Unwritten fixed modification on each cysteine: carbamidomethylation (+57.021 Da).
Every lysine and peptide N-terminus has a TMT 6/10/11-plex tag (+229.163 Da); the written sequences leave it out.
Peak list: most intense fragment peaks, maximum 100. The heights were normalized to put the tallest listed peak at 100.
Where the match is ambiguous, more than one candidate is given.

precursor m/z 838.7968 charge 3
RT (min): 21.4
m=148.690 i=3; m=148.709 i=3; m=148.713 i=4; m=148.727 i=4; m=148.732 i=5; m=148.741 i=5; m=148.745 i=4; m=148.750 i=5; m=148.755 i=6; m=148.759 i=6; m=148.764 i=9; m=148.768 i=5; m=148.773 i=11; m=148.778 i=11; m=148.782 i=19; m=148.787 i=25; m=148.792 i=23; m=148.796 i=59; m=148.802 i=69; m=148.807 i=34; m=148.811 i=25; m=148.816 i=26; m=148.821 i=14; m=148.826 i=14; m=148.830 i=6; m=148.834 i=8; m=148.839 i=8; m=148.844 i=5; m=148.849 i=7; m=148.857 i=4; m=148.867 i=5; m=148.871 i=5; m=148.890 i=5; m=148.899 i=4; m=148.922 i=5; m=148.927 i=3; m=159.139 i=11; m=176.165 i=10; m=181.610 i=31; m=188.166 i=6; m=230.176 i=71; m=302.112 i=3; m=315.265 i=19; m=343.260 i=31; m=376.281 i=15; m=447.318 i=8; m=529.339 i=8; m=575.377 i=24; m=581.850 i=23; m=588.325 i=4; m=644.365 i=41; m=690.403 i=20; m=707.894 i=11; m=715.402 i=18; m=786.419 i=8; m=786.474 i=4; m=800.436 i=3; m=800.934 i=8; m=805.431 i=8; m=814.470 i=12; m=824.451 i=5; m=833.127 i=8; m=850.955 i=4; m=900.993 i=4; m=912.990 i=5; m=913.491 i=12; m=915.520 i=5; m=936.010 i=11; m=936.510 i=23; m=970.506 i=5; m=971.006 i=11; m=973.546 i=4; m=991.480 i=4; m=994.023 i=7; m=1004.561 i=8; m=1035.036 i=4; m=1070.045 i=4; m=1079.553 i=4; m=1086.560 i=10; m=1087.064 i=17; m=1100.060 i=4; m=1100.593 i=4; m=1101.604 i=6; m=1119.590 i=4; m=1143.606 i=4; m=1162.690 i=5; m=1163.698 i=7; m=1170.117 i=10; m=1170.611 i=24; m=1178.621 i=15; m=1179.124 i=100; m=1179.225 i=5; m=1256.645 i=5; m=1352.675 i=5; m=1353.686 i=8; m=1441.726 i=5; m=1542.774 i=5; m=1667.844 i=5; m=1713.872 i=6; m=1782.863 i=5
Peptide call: LWDAVTGQHDKDDQAK
Assignment confidence: firm
Mods: only the fixed ones | Molecular formula: C102[13C]12H179N26[15N]3O34 | Error: +8.1 ppm | Explained intensity: 30% | From protein: Potassium binding protein Kbp (kbp, P0ADE6) | Position in protein: 14-29
Fragment assignments: 644.365 (b(3)) | 343.260 (b(1)) | 575.377 (y(3)) | 936.510 (y(13)++ iso1) | 581.850 (y(6)++) | 690.403 (y(4)) | 315.265 (a(1)) | 715.402 (b(4)) | 1087.064 (y(15)++ iso1) | 376.281 (y(1)) | 814.470 (b(5)) | 936.010 (y(13)++) | 971.006 (b(13)++ iso1) | 707.894 (y(8)++) | 1086.560 (y(15)++) | 447.318 (y(2)) | 529.339 (b(2)) | 805.431 (y(5)) | 833.127 (prec-NH3+++) | 1353.686 (b(10) iso1) | 912.990 (b(12)++) | 970.506 (b(13)++) | 1352.675 (b(10)) | 915.520 (b(6)) | 1162.690 (y(6)) | 786.474 (a(5)) | 1100.593 (b(8)) | 1070.045 (b(15)++) | 588.325 (int(DKD)) | 850.955 (y(11)++) | 800.436 (y(10)++)

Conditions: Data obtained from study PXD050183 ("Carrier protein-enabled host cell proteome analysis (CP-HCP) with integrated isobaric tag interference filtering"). Source organism: Escherichia coli. Recorded for this sample: strain: DH5-alpha; material: cell lysate digest; medium: LB broth. The protease used was trypsin. Peptides were fragmented with HCD and the spectra were recorded on Orbitrap Fusion.